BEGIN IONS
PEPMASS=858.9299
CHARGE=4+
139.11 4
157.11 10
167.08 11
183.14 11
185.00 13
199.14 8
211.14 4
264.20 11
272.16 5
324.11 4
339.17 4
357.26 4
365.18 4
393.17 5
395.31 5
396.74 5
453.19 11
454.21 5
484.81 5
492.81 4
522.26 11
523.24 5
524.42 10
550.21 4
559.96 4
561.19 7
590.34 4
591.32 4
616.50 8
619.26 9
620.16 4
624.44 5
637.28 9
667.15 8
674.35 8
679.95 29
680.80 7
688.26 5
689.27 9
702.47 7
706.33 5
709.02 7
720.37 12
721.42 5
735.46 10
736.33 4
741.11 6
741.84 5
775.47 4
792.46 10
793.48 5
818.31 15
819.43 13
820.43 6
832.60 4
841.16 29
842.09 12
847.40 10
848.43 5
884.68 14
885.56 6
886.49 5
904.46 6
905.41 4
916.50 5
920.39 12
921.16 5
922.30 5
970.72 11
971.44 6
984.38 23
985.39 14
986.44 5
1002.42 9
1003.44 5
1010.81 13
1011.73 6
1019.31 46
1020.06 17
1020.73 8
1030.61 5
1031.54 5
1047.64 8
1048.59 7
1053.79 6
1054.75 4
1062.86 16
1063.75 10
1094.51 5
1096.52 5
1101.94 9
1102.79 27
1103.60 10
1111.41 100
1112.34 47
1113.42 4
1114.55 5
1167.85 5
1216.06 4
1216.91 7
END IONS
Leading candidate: TPS(ph)PPEEPSPLPSPTASPNHTLAPASPAPVRPR
Reliability: medium, 80%
Alternative assignments: TPSPPEEPS(ph)PLPSPTASPNHTLAPASPAPVRPR (very low, 10%); T(ph)PSPPEEPSPLPSPTASPNHTLAPASPAPVRPR (very low, 10%)
Peaks accounted for under the best match:
- 157.11: y1-H2O
- 199.14: b2
- 264.20: y4²⁺
- 272.16: y2
- 365.18: b4-H3PO4
- 524.42: y10²⁺
- 591.32: b6-H3PO4
- 624.44: y5
- 667.15: y13²⁺
- 679.95: y20³⁺
- 689.27: b6
- 720.37: b7-H3PO4
- 721.42: b7-H3PO4 isotope
- 792.46: y7
- 793.48: y7 isotope
- 818.31: b7
- 841.16: y16²⁺
- 884.68: y17²⁺
- 904.46: b9-H3PO4
- 905.41: b9-H3PO4 isotope
- 920.39: y18²⁺
- 970.72: y19²⁺
- 984.38: b9-H2O
- 985.39: b9-H2O isotope
- 1002.42: b9
- 1003.44: b9 isotope
- 1019.31: y20²⁺
- 1047.64: y10
- 1062.86: y21²⁺
- 1101.94: b21²⁺ or y22-H2O²⁺
- 1111.41: y22²⁺ or y32³⁺
- 1114.55: b11-H3PO4
- 1167.85: y23²⁺

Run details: The sample under study is from Mus musculus. Data acquired on Orbitrap Fusion Lumos. Fragments were measured at unit resolution, so match them within 0.5 m/z.